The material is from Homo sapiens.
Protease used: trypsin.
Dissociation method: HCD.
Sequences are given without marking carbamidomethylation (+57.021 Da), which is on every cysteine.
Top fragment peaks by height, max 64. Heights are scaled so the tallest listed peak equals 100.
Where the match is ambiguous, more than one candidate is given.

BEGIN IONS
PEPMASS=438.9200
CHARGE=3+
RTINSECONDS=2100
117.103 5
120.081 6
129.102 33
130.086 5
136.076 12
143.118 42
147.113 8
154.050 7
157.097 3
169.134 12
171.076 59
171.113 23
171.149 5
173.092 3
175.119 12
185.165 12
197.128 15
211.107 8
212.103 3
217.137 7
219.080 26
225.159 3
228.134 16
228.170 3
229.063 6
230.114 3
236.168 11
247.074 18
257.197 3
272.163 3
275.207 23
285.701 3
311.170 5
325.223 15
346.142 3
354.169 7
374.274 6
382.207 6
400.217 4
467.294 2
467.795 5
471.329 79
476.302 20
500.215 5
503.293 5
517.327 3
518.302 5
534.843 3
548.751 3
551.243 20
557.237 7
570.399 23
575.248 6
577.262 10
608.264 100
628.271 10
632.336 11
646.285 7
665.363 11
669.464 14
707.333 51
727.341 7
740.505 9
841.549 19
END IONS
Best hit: N[Deamidated]MVQTAVVPVKK
Posterior probability: 99%
Modified residues: deamidation on N1; Chemical formula: C58H103N15O17S; Bond coverage: 10 of 11; From protein: Nuclear inhibitor of protein phosphatase 1 (PPP1R8, Q12972); Location: 224-235; Organism: Homo sapiens; Measured neutral mass: 1313.738 Da
Fragment ions: y(1) = 147.113, y(2) = 275.207, y(3) = 374.274, y(4) = 471.329, y(4)++ = 236.168, y(5) = 570.399, y(5)++ = 285.701, y(6) = 669.464, y(7) = 740.505, y(8) = 841.549, y(10)++ = 534.843, b(2) = 247.074, b(3) = 346.142, b(5) = 575.248, b(6) = 646.285, y(1)-H2O = 129.102, y(1)-NH3 = 130.086, y(2)-H2O = 257.197, y(9)-H2O++ = 476.302, b(2)-H2O = 229.063, b(5)-H2O = 557.237, b(6)-H2O = 628.271, b(7)-H2O = 727.341, a(2) = 219.080, int(TAV) = 272.163, int(PVK) = 325.223, int(VQTA) = 400.217